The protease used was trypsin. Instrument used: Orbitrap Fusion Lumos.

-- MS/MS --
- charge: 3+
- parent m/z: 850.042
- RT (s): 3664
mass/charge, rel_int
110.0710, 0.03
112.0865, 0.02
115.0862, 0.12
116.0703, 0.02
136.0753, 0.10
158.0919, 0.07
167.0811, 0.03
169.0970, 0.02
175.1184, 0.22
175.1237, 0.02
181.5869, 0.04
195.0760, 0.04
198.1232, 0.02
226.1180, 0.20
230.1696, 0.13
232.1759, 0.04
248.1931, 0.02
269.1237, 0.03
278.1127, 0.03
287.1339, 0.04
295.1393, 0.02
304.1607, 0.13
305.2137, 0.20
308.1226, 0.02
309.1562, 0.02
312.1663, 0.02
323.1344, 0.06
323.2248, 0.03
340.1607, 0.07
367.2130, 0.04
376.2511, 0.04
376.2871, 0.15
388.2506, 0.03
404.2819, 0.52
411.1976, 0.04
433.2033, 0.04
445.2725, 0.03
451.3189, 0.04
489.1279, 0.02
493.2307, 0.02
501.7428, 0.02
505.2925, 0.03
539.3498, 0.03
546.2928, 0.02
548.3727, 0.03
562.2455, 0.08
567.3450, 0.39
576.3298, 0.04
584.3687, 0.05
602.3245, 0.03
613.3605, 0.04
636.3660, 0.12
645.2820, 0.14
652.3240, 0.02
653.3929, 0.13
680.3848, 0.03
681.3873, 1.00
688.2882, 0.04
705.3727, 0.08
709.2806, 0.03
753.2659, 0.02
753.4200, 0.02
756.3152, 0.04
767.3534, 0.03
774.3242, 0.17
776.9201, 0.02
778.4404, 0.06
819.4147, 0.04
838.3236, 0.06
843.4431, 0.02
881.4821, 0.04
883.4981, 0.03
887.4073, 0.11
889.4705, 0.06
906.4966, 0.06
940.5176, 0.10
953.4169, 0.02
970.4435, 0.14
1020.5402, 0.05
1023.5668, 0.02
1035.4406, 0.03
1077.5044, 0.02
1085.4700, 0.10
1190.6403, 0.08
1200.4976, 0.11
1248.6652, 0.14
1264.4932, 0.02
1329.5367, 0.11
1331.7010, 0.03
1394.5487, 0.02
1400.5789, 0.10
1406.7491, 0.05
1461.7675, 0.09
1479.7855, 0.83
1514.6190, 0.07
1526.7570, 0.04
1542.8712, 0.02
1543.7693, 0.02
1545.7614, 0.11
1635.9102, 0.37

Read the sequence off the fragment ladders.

Taking the precursor at m/z 850.042 with its charge of 3+, we get a neutral mass of 2547.104 Da.

y ions in order from the C-terminus, measured from water plus a proton (19.018):
y1 175.1184: +156.1006 = R
y2 304.1607: +129.0423 = E
y3 433.2033: +129.0426 = E
y4 562.2455: +129.0422 = E
y5 709.2806: +147.0351 = M(+15.99)
y6 838.3236: +129.0430 = E
Step from the final y ion to the whole peptide (MH+): 1709.79 = an open gap

b series (read from the N-terminus; start 1.007, a proton):
b1 404.2819: +403.2746 = V with the terminal +304.21
b2 567.3450: +163.0631 = Y
b3 681.3873: +114.0423 = N
b4 778.4404: +97.0531 = P
b5 906.4966: +128.0562 = Q
b6 1020.5402: +114.0436 = N

Across the two ladders, b 1020.5402 to the complement of y 838.3236: 690.25 = an open gap

From these steps alone: (+304.21)-VYNPQN[gap 690.25]EM(+15.99)EEER.

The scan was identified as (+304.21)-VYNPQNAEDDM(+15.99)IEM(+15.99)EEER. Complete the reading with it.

690.25 = AEDDM(+15.99)I (calculated 690.253)
The peptide's calculated mass is 2547.107 Da.

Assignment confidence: 0.99
Explained peaks: 112.0865 -> imm(R-NH3); 136.0753 -> imm(Y); 158.0919 -> y1-NH3; 175.1184 -> y1; 287.1339 -> y2-NH3; 304.1607 -> y2; 305.2137 -> tag ion; 340.1607 -> internal NPQ; 376.2871 -> a1; 404.2819 -> b1; 411.1976 -> internal PQNA; 433.2033 -> y3; 539.3498 -> a2; 562.2455 -> y4; 567.3450 -> b2; 645.2820 -> y5-CH4SO; 653.3929 -> a3; 681.3873 -> b3; 709.2806 -> y5; 774.3242 -> y6-CH4SO; 778.4404 -> b4; 838.3236 -> y6; 887.4073 -> y7-CH4SO; 889.4705 -> b5-NH3; 906.4966 -> b5; 1020.5402 -> b6; 1264.4932 -> y10-CH4SO